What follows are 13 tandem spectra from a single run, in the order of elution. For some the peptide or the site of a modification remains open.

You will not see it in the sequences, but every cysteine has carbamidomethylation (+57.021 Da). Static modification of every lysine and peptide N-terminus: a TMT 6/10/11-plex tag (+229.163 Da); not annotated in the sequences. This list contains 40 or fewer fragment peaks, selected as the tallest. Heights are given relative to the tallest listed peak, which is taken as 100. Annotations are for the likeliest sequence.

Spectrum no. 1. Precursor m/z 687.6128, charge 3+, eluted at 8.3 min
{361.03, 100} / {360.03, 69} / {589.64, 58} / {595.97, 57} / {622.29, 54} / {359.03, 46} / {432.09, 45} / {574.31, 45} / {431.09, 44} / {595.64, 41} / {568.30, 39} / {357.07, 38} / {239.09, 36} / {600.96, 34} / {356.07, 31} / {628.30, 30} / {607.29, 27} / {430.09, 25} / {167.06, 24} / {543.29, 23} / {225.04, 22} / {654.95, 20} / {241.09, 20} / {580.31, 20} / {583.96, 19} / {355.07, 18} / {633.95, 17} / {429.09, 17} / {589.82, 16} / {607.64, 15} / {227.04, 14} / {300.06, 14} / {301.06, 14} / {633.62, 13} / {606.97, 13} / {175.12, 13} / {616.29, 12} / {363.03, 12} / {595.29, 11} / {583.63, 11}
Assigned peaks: nothing assigned
Call: no confident match

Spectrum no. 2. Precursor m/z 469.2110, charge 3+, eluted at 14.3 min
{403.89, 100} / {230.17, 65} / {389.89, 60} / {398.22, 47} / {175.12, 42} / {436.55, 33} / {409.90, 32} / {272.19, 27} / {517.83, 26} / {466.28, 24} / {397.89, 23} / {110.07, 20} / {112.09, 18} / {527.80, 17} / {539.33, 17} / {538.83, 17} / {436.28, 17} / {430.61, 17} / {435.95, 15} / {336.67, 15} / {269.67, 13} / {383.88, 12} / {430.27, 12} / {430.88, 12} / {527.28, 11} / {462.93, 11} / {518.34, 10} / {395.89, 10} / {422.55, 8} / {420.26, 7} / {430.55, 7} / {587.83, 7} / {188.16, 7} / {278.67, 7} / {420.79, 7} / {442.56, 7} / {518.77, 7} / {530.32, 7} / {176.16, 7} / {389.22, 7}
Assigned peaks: nothing assigned
Call: no confident match

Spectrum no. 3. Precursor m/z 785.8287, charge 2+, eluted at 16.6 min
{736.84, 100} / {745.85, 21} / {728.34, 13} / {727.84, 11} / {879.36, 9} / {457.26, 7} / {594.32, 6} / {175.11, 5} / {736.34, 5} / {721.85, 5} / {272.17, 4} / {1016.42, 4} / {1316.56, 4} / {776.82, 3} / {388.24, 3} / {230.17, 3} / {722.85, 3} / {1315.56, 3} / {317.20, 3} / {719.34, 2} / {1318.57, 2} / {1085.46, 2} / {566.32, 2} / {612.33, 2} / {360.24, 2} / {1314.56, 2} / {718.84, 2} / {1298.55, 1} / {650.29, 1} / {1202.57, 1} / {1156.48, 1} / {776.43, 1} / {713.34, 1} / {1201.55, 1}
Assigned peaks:
whole tag: 230.17
b(1): 317.20
a(2): 360.24
b(2): 388.24
b(3)-H3PO4: 457.26
b(4)-H3PO4: 594.32
p-H3PO4++: 736.84
p-H2O++: 776.82
y(8): 879.36
y(9): 1016.42
y(10)-H3PO4: 1085.46
y(11)-H3PO4: 1156.48
b(11)-H3PO4: 1298.55
Call: SAS(ph)HPGSCSSER
Est. probability: 90%
Mods: phosphorylation on S3
Formula: C55[13C]4H97N19[15N]O26PS
Mass error: -1.1 ppm
Share of listed intensity explained: 61%
Residues the ladder does not order: P5-R12

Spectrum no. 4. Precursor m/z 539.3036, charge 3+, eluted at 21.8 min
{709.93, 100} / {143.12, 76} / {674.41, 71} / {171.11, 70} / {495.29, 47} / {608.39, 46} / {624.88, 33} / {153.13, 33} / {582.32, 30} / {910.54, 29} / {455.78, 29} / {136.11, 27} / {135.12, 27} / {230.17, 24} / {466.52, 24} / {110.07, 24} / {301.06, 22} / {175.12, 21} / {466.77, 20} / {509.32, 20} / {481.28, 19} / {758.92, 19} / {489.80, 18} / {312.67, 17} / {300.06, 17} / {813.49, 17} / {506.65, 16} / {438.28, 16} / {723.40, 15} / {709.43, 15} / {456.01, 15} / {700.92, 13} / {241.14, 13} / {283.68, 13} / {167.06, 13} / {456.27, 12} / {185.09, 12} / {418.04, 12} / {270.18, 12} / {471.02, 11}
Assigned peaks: nothing assigned
Call: unknown

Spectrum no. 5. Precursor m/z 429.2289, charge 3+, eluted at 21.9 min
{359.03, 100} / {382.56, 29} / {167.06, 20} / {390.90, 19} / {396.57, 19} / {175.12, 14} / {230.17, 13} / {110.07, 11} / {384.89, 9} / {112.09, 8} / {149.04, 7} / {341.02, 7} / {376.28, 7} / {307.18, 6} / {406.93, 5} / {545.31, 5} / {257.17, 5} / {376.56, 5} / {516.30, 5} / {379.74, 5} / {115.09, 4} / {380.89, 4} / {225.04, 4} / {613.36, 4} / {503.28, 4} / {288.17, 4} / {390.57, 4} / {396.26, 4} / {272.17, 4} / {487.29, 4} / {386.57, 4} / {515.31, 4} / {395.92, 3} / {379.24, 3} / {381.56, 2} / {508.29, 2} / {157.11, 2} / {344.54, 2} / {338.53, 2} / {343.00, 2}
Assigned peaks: nothing assigned
Call: no peptide assigned

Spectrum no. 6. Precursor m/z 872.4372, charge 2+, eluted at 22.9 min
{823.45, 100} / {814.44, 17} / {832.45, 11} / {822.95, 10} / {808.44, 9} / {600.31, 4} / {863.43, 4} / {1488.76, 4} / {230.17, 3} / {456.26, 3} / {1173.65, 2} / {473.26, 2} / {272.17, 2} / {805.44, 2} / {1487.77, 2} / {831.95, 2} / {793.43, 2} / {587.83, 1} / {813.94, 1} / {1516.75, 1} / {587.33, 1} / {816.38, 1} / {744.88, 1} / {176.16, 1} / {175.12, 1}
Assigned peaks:
y(1): 175.12
whole tag: 230.17
y(2): 272.17
y(4): 456.26
b(3)-H3PO4: 473.26
y(9)++: 587.33
y(9)++ iso1: 587.83
y(6): 600.31
y(8): 816.38
p-H3PO4++: 823.45
p-H2O++: 863.43
y(9): 1173.65
Call: S(ph)SSKSEGSPSPR
Est. probability: 40%
Lower-ranked matches: SSS(ph)KSEGSPSPR 30%; SS(ph)SKSEGSPSPR 30%
Localization is not certain.

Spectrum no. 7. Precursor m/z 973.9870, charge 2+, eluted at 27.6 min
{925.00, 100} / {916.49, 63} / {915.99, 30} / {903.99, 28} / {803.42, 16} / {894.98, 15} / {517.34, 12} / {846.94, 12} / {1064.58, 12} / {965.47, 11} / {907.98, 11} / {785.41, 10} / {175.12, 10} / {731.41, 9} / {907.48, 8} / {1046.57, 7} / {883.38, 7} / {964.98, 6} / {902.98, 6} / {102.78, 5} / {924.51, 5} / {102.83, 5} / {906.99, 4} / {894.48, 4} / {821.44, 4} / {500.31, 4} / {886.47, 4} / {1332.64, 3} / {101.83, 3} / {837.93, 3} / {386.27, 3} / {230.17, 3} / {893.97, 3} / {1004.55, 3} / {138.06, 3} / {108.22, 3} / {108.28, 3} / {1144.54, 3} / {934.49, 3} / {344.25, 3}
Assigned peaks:
y(1): 175.12
whole tag: 230.17
b(1): 386.27
b(2): 500.31
b(5)-H2O: 785.41
b(5): 803.42
b(13)-H3PO4++: 837.93
p-H3PO4++: 925.00
p-H2O++: 964.98
p-NH3++: 965.47
y(9)-H3PO4: 1046.57
y(9): 1144.54
Call: RNSTDS(ph)RPVSVTYR
Est. probability: 35%
Lower-ranked matches: RNS(ph)TDSRPVSVTYR 35%; RNSTDSRPVS(ph)VTYR 10%; RNST(ph)DSRPVSVTYR 5%
Localization is not certain.

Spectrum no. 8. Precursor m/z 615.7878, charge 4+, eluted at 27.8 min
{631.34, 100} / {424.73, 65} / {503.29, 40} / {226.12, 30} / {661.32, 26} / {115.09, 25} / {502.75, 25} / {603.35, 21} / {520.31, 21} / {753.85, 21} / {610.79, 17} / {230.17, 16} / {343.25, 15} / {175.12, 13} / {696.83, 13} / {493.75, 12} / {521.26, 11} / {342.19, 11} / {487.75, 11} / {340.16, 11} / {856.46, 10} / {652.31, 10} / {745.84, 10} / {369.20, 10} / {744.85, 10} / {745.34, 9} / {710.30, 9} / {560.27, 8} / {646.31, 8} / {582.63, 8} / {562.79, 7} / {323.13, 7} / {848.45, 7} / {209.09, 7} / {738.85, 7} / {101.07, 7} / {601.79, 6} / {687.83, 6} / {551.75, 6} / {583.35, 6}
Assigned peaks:
imm. Q: 101.07
y(1): 175.12
int QP: 226.12
whole tag: 230.17
int PQN: 340.16
b(1): 343.25
y(3): 369.20
y(7)++: 424.73
y(9)-H3PO4++: 502.75
b(2): 503.29
y(9)++: 551.75
y(10)-H3PO4++: 560.27
a(3): 603.35
y(11)-H3PO4++: 610.79
b(3): 631.34
y(12)-H3PO4++: 661.32
y(13)-H3PO4++: 696.83
y(12)++: 710.30
y(14)-H3PO4++: 753.85
y(7): 848.45
b(5): 856.46
Call: LCQPQNATTDSS(ph)PPREHGR
Est. probability: 85%
Lower-ranked matches: LCQPQNATTDS(ph)SPPREHGR 10%
Localization is not certain.
Mods: phosphorylation on S12
Formula: C94[13C]4H160N32[15N]O37PS
Mass error: +0.2 ppm
Share of listed intensity explained: 71%
Residues the ladder does not order: P4-Q5, N6-A7, T8-D10, S11-S12, P13-E16, H17-G18

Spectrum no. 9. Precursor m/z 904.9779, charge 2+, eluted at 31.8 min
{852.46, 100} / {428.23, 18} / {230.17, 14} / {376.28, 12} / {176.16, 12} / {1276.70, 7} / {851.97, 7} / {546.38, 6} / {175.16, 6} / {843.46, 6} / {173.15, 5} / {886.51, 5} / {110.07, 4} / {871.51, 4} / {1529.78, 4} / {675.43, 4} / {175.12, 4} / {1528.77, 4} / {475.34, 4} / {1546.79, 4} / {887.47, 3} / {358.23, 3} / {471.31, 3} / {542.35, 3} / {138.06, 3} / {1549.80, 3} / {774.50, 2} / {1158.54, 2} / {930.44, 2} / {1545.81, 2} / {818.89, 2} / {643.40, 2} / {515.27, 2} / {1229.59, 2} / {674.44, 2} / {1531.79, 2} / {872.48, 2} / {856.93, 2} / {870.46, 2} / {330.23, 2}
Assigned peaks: nothing assigned
Call: unassigned

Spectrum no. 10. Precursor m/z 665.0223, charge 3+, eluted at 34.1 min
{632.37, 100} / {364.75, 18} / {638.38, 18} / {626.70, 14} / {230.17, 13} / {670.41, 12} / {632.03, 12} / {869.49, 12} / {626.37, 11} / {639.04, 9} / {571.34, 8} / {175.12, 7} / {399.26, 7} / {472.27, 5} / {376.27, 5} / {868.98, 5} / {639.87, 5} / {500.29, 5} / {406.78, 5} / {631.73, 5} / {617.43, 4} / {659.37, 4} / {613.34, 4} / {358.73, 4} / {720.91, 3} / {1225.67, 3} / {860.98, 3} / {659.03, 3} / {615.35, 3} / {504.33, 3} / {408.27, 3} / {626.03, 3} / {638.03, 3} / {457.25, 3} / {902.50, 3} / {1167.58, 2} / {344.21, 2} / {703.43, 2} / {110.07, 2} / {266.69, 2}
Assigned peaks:
y(1): 175.12
whole tag: 230.17
y(2)++: 266.69
b(1): 344.21
y(4)++: 364.75
y(5)-H3PO4++: 399.26
b(2): 472.27
y(7)-H3PO4++: 500.29
b(3): 571.34
y(9)-H3PO4++: 613.34
b(4): 670.41
b(12)-H3PO4++: 860.98
b(9)-H3PO4: 1167.58
y(9)-H3PO4: 1225.67
Call: NQVVPESDS(ph)PVKR
Est. probability: 80%
Lower-ranked matches: NQVVPES(ph)DSPVKR 20%
Localization is not certain.

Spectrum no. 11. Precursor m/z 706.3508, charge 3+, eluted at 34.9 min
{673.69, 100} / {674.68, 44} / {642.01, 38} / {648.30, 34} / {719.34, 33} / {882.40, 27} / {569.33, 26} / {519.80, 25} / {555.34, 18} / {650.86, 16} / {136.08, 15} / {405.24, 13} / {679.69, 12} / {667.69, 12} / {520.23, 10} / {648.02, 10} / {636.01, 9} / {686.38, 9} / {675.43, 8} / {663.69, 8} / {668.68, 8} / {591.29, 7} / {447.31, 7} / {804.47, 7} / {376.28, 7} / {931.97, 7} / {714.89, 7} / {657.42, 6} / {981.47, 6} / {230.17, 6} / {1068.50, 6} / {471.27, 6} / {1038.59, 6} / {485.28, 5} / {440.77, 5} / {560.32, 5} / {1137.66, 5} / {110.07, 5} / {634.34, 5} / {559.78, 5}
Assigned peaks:
imm. Y: 136.08
whole tag: 230.17
b(6)-H3PO4++: 405.24
b(7)-H3PO4++: 440.77
b(9)-H3PO4++: 519.80
b(9)-H2O++: 559.78
b(10)-H3PO4++: 569.33
y(7): 591.29
y(8): 648.30
b(11)-H3PO4++: 650.86
p-H3PO4+++: 673.69
b(12)-H3PO4++: 686.38
b(13)-H3PO4++: 714.89
y(9): 719.34
y(10): 882.40
y(11): 981.47
b(9)-H3PO4: 1038.59
y(12): 1068.50
b(10)-H3PO4: 1137.66
Call: VRPASS(ph)AASVYAGAGGSGSR
Est. probability: 60%
Lower-ranked matches: VRPAS(ph)SAASVYAGAGGSGSR 30%
Localization is not certain.

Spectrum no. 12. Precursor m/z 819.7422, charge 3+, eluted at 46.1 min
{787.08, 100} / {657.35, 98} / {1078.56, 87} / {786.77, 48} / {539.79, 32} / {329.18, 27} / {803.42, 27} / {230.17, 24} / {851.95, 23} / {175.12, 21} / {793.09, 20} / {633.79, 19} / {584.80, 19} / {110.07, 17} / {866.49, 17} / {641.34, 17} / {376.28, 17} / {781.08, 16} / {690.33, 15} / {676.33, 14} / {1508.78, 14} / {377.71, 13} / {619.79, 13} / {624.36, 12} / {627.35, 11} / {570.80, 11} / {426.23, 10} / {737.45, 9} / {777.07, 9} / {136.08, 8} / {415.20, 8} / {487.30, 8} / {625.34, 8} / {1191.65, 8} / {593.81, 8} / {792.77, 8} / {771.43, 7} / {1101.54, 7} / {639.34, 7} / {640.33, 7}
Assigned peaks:
imm. H: 110.07
imm. Y: 136.08
y(1): 175.12
whole tag: 230.17
b(4)-H3PO4++: 329.18
b(5)-H3PO4++: 377.71
int PPGY: 415.20
b(6)-H3PO4++: 426.23
y(4): 487.30
y(9)++: 539.79
b(9)-H3PO4++: 584.80
y(5): 624.36
b(9)++: 633.79
b(10)-H3PO4++: 641.34
b(4)-H3PO4: 657.35
b(10)++: 690.33
y(6): 737.45
p-H3PO4+++: 787.08
y(14)++: 803.42
y(15)++: 851.95
y(7): 866.49
y(9): 1078.56
y(10): 1191.65
y(13): 1508.78
Call: DRSS(ph)PPPGYIPDELHQIAR
Est. probability: 95%
Mods: phosphorylation on S4
Formula: C102[13C]4H167N29[15N]O35P
Mass error: -0.2 ppm
Share of listed intensity explained: 75%
Residues the ladder does not order: D1-S4, P7-Y9, P11-D12, Q16-A18

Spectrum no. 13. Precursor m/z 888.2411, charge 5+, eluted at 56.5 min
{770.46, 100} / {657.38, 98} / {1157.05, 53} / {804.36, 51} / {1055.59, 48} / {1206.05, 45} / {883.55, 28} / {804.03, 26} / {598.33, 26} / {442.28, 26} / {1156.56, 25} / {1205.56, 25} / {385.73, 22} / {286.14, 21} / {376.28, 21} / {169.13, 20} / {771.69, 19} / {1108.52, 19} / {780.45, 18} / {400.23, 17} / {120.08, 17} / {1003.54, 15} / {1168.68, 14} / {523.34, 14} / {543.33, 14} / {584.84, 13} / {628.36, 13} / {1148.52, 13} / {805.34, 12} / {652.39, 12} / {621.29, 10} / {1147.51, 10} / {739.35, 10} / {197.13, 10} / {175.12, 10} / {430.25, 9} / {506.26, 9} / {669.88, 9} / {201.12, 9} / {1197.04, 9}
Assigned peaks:
int PV-CO: 169.13
y(1): 175.12
int PV: 197.13
int IS: 201.12
int IGD: 286.14
y(3): 400.23
b(2): 430.25
int PPPVD: 506.26
b(3): 543.33
y(5): 598.33
int PPPVDD: 621.29
b(4): 657.38
b(5): 770.46
y(21)+++: 804.03
y(21)+++ iso1: 804.36
b(6): 883.55
b(8): 1055.59
y(21)-H3PO4++: 1156.56
y(21)-H3PO4++ iso1: 1157.05
b(9): 1168.68
y(21)-NH3++: 1197.04
y(21)++: 1205.56
Call: EALNIIGDISTSTVSTPVPPPVDDTWLQNTSGHS(ph)PTPQR
Est. probability: 70%
Lower-ranked matches: EALNIIGDISTSTVSTPVPPPVDDTWLQNTS(ph)GHSPTPQR 10%
Localization is not certain.

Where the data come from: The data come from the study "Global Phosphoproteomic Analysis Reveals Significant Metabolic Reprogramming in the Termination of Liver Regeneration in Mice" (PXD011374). The material is from Mus musculus. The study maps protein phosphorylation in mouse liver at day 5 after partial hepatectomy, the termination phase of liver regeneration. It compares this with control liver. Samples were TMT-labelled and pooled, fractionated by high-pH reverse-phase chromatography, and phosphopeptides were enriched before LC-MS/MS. Sample details: material: liver; extract: phosphopeptides (IMAC enrichment). The protein sample was treated with trypsin for digestion. Precursors were fragmented using HCD; instrument: Q Exactive Plus.